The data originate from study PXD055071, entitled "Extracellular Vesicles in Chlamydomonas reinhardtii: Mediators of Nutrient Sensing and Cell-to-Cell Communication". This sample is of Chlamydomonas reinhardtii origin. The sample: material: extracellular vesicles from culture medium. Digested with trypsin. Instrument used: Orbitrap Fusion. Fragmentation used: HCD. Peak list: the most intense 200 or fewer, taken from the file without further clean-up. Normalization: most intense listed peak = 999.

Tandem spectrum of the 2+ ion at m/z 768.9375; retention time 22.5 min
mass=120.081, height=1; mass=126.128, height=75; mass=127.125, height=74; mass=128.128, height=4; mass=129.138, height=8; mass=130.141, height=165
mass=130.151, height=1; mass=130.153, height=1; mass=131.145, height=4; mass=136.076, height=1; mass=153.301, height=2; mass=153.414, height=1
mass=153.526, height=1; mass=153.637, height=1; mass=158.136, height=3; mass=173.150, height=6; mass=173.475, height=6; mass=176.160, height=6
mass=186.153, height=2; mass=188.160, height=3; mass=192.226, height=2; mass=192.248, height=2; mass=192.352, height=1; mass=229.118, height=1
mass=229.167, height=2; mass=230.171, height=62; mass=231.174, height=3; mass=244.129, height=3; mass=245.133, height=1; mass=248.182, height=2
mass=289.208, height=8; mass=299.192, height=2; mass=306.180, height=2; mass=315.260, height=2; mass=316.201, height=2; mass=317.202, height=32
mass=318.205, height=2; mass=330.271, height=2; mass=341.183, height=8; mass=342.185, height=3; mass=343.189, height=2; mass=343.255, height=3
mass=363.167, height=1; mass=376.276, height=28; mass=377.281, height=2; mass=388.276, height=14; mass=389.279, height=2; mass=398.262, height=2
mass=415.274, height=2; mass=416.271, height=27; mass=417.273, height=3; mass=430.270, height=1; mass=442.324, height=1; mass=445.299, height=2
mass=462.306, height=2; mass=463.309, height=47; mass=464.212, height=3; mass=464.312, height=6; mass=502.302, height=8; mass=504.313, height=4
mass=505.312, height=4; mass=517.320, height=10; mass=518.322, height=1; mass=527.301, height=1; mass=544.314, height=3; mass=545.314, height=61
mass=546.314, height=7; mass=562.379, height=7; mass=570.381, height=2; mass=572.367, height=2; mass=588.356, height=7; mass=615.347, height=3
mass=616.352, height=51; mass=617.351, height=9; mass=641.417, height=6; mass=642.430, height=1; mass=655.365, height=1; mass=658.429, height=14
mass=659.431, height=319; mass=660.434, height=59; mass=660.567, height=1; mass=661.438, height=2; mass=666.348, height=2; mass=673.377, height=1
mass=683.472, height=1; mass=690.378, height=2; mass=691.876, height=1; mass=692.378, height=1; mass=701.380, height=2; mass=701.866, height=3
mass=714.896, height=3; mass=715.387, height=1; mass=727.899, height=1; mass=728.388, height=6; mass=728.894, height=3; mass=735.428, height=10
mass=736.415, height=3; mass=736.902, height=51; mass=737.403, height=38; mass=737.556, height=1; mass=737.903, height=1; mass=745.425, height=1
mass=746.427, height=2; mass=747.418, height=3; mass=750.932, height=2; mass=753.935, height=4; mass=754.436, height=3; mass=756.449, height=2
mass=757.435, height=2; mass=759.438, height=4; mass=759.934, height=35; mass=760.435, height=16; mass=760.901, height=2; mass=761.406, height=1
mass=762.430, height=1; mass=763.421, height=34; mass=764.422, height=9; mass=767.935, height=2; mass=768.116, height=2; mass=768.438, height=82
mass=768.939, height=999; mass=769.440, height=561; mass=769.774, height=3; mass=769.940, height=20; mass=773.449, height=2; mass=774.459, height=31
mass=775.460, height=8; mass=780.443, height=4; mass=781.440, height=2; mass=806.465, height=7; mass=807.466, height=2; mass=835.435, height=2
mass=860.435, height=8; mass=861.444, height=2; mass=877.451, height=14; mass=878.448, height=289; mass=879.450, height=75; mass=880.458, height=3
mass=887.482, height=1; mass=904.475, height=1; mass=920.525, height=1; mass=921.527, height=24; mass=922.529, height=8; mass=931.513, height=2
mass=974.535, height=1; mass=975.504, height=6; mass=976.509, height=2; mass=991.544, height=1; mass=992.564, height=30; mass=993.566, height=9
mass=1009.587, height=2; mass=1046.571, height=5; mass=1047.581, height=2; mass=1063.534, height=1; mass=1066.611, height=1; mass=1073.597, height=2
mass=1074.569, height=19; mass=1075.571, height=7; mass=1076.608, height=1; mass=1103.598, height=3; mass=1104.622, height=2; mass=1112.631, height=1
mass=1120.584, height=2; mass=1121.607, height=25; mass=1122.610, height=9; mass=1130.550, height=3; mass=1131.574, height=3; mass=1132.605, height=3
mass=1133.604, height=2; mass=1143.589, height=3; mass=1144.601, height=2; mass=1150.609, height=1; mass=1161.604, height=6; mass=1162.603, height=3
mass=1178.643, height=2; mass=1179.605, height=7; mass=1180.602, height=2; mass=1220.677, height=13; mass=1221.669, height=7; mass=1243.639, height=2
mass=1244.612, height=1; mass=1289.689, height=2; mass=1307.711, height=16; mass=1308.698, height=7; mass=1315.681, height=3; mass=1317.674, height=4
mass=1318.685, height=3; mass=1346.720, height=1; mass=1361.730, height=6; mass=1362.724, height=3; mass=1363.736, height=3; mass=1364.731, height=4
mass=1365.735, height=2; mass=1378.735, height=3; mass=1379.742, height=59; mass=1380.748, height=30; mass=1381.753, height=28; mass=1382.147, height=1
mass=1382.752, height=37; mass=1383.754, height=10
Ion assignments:
| m/z | ion |
|---|---|
| 376.276 | y1 +K[TMT6plex] |
| 463.309 | y2 +S |
| 562.379 | y3 +V |
| 659.431 | y4 +P |
| 774.459 | y5 +D |
| 921.527 | y6 +F |
| 992.564 | y7 +A |
| 1121.607 | y8 +E |
| 1220.677 | y9 +V |
| 317.202 | b1 +[TMT6plex]-S |
| 416.271 | b2 +V |
| 545.314 | b3 +E |
| 616.352 | b4 +A |
| 763.421 | b5 +F |
| 878.448 | b6 +D |
| 975.504 | b7 +P |
| 1074.569 | b8 +V |
| 1161.604 | b9 +S |
| 445.299 | y2-H2O |
| 641.417 | y4-H2O |
| 756.449 | y5-H2O |
| 757.435 | y5-NH3 |
| 1103.598 | y8-H2O |
| 398.262 | b2-H2O |
| 527.301 | b3-H2O |
| 860.435 | b6-H2O |
| 1143.589 | b9-H2O |
| 289.208 | a1 |
| 388.276 | a2 |
| 517.320 | a3 |
| 588.356 | a4 |
| 735.428 | a5 |
| 1046.571 | a8 |
| 1133.604 | a9 |
| 759.934 | precursor-H2O++ |
| 768.939 | precursor++ |
| 229.118 | int. VE |
| 120.081 | imm F |
| 230.171 | cleaved tag |
| 126.128 | reporter ion |
| 127.125 | reporter ion |
| 128.128 | reporter ion |
| 129.138 | reporter ion |
| 130.141 | reporter ion |
| 131.145 | reporter ion |
| 231.174 | cleaved tag isotope |
| 318.205 | b1 isotope |
| 377.281 | y1 isotope |
| 389.279 | a2 isotope |
| 417.273 | b2 isotope |
| 464.312 | y2 isotope |
| 518.322 | a3 isotope |
| 546.314 | b3 isotope |
| 617.351 | b4 isotope |
| 660.434 | y4 isotope |
| 661.438 | y4 2nd isotope |
| 760.435 | precursor-H2O++ isotope |
| 764.422 | b5 isotope |
| 769.440 | precursor++ isotope |
| 769.940 | precursor++ 2nd isotope |
| 775.460 | y5 isotope |
| 861.444 | b6-H2O isotope |
| 879.450 | b6 isotope |
| 880.458 | b6 2nd isotope |
| 922.529 | y6 isotope |
| 976.509 | b7 isotope |
| 993.566 | y7 isotope |
| 1047.581 | a8 isotope |
| 1075.571 | b8 isotope |
| 1122.610 | y8 isotope |
| 1144.601 | b9-H2O isotope |
| 1162.603 | b9 isotope |
| 1221.669 | y9 isotope |
First choice: [TMT6plex]-SVEAFDPVSK[TMT6plex] (99%)
Molecular formula: C64[13C]8H115N13[15N]2O21; Calculated monoisotopic mass: 1535.8601 Da; Matched intensity: 84%; Bond coverage: 9 of 9; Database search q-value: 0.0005; Species: Chlamydomonas reinhardtii